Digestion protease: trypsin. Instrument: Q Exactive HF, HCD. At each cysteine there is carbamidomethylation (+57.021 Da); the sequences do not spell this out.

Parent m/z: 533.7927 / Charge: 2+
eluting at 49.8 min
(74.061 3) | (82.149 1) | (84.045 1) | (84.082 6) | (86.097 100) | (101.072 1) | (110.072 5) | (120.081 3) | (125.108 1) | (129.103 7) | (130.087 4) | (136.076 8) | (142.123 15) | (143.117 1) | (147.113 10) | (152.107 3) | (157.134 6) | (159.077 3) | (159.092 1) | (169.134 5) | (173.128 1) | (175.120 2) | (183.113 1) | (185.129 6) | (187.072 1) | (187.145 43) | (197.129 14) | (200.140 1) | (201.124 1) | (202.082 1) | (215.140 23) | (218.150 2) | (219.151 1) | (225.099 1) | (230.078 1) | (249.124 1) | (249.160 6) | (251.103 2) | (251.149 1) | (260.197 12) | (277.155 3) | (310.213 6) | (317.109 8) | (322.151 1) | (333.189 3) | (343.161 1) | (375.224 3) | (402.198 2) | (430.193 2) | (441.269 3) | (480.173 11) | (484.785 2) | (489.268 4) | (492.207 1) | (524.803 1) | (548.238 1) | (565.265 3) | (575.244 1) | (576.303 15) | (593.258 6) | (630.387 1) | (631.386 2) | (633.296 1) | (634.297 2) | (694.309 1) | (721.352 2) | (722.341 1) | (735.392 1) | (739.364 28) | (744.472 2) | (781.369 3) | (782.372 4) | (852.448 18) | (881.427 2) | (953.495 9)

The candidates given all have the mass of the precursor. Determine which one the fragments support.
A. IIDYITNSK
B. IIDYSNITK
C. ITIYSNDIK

Option C. The number of matched b and y ions is 2 for A, 2 for B and 9 for C.

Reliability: 99%
Peaks accounted for:
74.06 → imm. T
84.08 → imm. K-NH3
86.10 → imm. L/I
129.10 → y_1-H2O
130.09 → y_1-NH3
136.08 → imm. Y
147.11 → y_1
187.15 → a_2
197.13 → b_2-H2O
202.08 → int(SN)
215.14 → b_2
230.08 → int(ND)
249.16 → int(IY-CO)
251.10 → int(YS)
260.20 → y_2
277.16 → int(IY)
310.21 → b_3-H2O
317.11 → int(SND)
343.16 → int(NDI)
375.22 → y_3
430.19 → int(SNDI)
480.17 → int(YSND)
489.27 → y_4
576.30 → y_5
721.35 → y_6-H2O
722.34 → y_6-NH3
739.36 → y_6
852.45 → y_7
953.50 → y_8